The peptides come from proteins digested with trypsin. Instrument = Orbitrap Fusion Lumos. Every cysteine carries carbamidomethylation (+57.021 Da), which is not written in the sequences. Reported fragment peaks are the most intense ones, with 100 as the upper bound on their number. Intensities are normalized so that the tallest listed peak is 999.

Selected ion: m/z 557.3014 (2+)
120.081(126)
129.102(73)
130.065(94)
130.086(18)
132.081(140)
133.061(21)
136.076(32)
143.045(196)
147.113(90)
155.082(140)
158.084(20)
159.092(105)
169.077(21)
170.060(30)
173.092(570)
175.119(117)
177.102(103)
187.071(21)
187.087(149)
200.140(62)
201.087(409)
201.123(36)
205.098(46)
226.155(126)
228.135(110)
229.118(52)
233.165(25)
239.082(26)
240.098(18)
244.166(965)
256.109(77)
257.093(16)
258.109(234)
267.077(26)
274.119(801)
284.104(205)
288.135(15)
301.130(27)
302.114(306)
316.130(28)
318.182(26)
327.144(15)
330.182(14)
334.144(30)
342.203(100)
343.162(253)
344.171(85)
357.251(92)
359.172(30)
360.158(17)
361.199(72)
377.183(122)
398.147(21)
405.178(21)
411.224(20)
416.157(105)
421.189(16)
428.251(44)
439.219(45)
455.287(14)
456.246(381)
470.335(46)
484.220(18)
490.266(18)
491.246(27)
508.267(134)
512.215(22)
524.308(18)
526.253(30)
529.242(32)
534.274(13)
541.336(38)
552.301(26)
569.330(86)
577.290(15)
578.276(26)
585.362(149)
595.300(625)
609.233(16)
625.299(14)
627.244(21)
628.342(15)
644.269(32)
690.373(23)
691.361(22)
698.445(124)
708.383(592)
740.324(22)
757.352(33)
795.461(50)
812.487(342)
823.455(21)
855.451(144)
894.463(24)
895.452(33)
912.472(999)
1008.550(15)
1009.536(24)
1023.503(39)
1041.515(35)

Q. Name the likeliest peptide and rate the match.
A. DWNIDLIPK
Estimated probability: 99%
Not ruled out: nothing close

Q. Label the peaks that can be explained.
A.
129.102 → y1-H2O
130.086 → y1-NH3
147.113 → y1
159.092 → immonium W
226.155 → y2-H2O
244.166 → y2
274.119 → a2
284.104 → b2-H2O
302.114 → b2
342.203 → internal-IDL
343.162 → internal-NID
357.251 → y3
398.147 → b3-H2O
416.157 → b3
455.287 → internal-IDLI
456.246 → internal-NIDL
470.335 → y4
512.215 → b4-NH3
529.242 → b4
585.362 → y5
627.244 → b5-NH3
644.269 → b5
698.445 → y6
740.324 → b6-NH3
757.352 → b6
795.461 → y7-NH3
812.487 → y7
Probable second peptide in the scan: AEGFLSFWR/2 at m/z 556.78, with y1 175.119, b2 201.087, b3 258.109, y2 361.199, b4 405.178, y3 508.267, y4 595.300, y5 708.383, y6 855.451, y7 912.472, y8 1041.515